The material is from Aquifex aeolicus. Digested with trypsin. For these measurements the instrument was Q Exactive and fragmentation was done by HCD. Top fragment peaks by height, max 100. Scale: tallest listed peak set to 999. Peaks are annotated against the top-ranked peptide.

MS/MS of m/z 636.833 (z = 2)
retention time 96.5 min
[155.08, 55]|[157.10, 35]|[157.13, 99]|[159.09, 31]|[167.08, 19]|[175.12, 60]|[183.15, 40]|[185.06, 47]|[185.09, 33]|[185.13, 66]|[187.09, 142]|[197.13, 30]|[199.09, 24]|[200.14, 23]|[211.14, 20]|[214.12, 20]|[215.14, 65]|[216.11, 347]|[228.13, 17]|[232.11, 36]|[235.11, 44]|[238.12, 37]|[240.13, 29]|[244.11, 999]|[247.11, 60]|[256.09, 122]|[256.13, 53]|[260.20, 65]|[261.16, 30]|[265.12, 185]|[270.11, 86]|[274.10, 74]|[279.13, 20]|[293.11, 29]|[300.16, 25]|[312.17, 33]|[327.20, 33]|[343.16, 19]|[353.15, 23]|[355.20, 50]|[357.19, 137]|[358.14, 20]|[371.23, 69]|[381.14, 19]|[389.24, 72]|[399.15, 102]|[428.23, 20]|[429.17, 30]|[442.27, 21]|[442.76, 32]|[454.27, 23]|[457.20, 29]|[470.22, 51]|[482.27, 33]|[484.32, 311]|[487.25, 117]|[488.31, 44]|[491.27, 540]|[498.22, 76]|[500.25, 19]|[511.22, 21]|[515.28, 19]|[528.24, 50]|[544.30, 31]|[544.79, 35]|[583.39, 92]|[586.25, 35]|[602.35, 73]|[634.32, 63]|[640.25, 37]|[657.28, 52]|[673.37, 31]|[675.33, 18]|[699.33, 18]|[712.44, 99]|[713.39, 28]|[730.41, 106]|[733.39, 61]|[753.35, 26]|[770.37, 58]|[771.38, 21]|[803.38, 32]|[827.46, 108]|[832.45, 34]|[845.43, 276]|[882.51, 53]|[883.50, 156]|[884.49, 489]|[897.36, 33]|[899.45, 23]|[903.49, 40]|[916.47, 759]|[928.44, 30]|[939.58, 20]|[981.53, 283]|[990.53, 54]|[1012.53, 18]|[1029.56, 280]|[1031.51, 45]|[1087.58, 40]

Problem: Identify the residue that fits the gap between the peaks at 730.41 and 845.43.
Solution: Observed difference: 115.02. Matching residue: aspartate (D). Residue mass: 115.03.

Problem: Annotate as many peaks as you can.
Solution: 260.20 -> y2; 389.24 -> y3; 488.31 -> y4; 602.35 -> y5; 730.41 -> y6; 845.43 -> y7; 916.47 -> y8; 1029.56 -> y9; 515.28 -> y9^2+; 244.11 -> b2; 357.19 -> b3; 428.23 -> b4; 371.23 -> y3-H2O; 899.45 -> y8-NH3; 1012.53 -> y9-NH3; 216.11 -> a2; 300.16 -> int(IAD); 343.16 -> int(NVE); 358.14 -> int(DQN); 429.17 -> int(ADQN); 457.20 -> int(DQNV); 159.09 -> imm(W)

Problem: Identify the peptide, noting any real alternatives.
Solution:
  GWIADQNVEIK, 99%

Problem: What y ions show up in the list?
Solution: y2, y3, y4, y5, y6, y7, y8 and y9.